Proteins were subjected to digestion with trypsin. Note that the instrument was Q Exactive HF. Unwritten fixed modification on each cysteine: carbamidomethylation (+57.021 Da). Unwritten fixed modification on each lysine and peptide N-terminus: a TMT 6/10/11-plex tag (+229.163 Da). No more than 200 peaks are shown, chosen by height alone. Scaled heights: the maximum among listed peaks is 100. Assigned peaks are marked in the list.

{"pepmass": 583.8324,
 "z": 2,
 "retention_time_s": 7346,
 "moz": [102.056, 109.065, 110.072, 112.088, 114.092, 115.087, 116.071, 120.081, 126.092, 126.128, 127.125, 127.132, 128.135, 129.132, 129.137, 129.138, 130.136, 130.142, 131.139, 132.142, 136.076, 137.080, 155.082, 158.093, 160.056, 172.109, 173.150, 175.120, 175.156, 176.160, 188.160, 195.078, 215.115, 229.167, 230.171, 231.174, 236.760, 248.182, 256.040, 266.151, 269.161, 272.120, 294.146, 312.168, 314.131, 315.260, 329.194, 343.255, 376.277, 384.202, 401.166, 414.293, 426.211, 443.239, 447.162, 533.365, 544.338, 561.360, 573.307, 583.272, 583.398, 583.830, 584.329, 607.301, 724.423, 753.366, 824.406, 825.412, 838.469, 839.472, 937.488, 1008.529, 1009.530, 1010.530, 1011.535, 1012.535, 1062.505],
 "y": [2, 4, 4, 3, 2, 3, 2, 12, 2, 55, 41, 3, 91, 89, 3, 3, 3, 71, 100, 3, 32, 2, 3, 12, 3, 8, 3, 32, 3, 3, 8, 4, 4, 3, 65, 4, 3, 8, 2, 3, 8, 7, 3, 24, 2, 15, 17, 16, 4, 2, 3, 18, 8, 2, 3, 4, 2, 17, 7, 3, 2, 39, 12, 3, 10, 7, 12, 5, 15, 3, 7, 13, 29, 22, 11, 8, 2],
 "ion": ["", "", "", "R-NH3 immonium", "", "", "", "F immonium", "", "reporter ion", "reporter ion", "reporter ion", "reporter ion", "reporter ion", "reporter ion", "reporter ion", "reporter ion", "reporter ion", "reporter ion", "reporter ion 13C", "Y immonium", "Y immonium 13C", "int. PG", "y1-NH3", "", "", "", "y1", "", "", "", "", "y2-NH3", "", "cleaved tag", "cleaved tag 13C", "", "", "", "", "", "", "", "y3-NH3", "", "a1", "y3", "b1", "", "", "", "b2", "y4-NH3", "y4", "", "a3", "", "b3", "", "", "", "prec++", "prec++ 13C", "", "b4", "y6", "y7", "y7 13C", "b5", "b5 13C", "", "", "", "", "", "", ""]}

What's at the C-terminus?
Arginine (R).

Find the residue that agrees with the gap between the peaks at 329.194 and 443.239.
The gap amounts to 114.045; the matching residue is asparagine (N) at residue mass 114.043.

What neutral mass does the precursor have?
With 1.00728 as the proton mass, (m/z − 1.00728) × 2 = 1165.650 Da.

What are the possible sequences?
LAFYNPGR
Confidence: near certain
Competing matches: none